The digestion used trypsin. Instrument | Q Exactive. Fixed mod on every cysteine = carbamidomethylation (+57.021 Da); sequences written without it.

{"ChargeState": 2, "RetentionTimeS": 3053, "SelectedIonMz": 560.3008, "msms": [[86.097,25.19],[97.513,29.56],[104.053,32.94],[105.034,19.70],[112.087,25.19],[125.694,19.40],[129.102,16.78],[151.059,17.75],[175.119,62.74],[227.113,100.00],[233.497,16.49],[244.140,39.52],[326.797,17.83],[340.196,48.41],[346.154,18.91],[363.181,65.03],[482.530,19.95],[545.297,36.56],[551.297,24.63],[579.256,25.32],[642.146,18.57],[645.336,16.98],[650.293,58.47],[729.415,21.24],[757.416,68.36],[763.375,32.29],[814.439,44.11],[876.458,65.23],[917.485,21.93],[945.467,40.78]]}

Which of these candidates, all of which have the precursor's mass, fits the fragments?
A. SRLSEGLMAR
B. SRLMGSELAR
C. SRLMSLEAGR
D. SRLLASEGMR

D = SRLLASEGMR. Counting the matched b and y ions gives 5 for A, 6 for B, 6 for C and 10 for D.

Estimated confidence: confident, 99%
Peak labels:
b2-NH3: 227.113
b7: 757.416
y8: 876.458
y3: 363.181
y1: 175.119
y6: 650.293
b3-NH3: 340.196
b8: 814.439
b9: 945.467
b2: 244.140
immonium M: 104.053
y7: 763.375
y5: 579.256
immonium L/I: 86.097
immonium R-NH3: 112.087
parent-H2O++: 551.297
a9: 917.485
y3-NH3: 346.154